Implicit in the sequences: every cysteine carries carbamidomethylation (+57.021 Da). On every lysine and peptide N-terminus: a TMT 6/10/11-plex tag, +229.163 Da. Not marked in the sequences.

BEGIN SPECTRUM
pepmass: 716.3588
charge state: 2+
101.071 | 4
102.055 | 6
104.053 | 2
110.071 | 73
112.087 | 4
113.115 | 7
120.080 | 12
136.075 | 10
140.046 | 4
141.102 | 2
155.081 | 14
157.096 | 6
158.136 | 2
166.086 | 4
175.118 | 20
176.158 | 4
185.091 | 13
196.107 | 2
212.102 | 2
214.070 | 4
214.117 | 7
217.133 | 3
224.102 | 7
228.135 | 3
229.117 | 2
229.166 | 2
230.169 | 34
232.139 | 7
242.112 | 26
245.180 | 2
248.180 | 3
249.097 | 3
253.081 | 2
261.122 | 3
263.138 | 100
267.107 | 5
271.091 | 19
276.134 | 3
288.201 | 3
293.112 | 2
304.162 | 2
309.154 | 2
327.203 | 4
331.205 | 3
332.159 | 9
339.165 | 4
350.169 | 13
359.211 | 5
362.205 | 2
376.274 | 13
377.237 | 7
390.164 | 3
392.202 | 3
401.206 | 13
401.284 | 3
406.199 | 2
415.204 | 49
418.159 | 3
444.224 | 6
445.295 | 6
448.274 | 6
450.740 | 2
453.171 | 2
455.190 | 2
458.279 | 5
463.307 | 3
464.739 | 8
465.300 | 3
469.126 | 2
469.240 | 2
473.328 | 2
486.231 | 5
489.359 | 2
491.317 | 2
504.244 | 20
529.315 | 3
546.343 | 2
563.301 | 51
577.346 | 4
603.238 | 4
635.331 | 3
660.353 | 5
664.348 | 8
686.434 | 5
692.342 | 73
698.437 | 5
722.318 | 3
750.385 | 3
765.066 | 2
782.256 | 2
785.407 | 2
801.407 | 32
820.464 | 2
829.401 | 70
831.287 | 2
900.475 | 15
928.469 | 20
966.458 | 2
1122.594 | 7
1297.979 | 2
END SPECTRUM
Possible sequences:
1) FADEHVPGSPF: high
Mods: only the fixed ones
Elemental formula: C64[13C]4H95N14[15N]O19
Calculated mass: 1430.7033 Da
Error: -0.2 ppm
Share of listed intensity explained: 71%
Cleavages seen: 9 of 10
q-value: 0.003
From protein: Calponin-homology (CH) domain-containing protein (NEMVEDRAFT_v1g239614, A7RNL3)
Fragment ions:
m/z 263.138: y2
m/z 110.071: imm. H
m/z 692.342: b4
m/z 829.401: b5
m/z 563.301: b3
m/z 415.204: b5++
m/z 230.169: whole tag
m/z 801.407: a5
m/z 242.112: internal-PGS
m/z 504.244: y5
m/z 928.469: b6
m/z 900.475: a6
m/z 155.081: internal-PG
m/z 350.169: y3
m/z 185.091: internal-SP
m/z 120.080: imm. F
m/z 332.159: y3-H2O
m/z 464.739: b6++
m/z 664.348: a4
m/z 224.102: internal-PGS-H2O
m/z 377.237: b1
m/z 157.096: internal-SP-CO
m/z 448.274: b2
m/z 102.055: imm. E
m/z 267.107: internal-EH
m/z 486.231: y5-H2O
m/z 339.165: internal-PGSP
m/z 166.086: y1
m/z 249.097: internal-EH-H2O
m/z 406.199: b5-H2O++
m/z 453.171: internal-ADEH

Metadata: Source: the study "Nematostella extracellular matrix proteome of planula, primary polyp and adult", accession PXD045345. The sample was sourced from Nematostella vectensis. Sample details: material: decellularized mesoglea (extracellular matrix). Digestion of the proteins employed trypsin. Instrument used: Q Exactive.